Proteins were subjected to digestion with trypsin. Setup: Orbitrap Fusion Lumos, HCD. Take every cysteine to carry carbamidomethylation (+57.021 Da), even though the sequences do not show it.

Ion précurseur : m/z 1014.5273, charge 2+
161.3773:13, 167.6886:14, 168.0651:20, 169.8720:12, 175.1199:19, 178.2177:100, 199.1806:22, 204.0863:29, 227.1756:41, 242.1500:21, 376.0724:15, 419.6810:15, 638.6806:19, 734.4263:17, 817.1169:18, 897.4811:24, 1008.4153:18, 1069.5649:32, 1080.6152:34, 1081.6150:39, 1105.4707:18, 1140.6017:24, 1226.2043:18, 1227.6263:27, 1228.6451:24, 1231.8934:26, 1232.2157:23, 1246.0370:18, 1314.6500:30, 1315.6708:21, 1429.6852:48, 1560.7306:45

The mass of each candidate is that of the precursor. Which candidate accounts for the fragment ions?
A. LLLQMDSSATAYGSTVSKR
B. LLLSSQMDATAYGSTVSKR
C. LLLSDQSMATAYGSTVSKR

Result: A, LLLQMDSSATAYGSTVSKR. Series b and y, matched ions: 10 for A, 6 for B and 6 for C.

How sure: very high, 99%
Fragment assignments: {"y14": 1429.69, "y15": 1560.73, "b2": 227.18, "y10": 1069.56, "y13": 1314.65, "y12": 1227.63, "y8": 897.48, "y11": 1140.60, "a2": 199.18, "y1": 175.12, "y7": 734.43}